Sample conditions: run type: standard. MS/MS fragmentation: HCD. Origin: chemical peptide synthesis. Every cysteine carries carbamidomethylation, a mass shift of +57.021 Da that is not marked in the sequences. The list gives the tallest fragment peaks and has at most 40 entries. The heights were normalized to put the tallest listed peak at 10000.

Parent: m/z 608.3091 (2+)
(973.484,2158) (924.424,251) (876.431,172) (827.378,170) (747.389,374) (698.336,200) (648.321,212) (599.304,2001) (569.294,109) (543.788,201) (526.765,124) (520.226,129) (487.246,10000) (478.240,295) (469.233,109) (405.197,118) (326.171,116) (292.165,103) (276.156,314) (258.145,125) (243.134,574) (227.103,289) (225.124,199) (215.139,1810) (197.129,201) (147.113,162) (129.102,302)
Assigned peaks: y1 +K = 147.11 | y2 +E = 276.16 | y3 +E = 405.20 | y4 +D = 520.23 | y5 +K = 648.32 | y6 +V = 747.39 | y7 +E = 876.43 | y8 +P = 973.48 | y8 2+ = 487.25 | y9 2+ +I = 543.79 | b2 +EI = 243.13 | b4 +PE = 469.23 | y1-H2O = 129.10 | y2-H2O = 258.15 | y8-H2O 2+ = 478.24 | b2-H2O = 225.12 | a2 = 215.14 | precursor-H2O 2+ = 599.30 | PE internal = 227.10 | PEV internal = 326.17 | PEVKD internal = 569.29 | PEVKDE internal = 698.34
Rank 1: EIPEVKDEEK
Assignment confidence: 99%
Modified residues: none; Molecular formula: C52H86N12O21; Intensity explained: 96%; Cleavages seen: 9 of 9; Neutral mass: 1214.604 Da; Order not shown by the fragments: none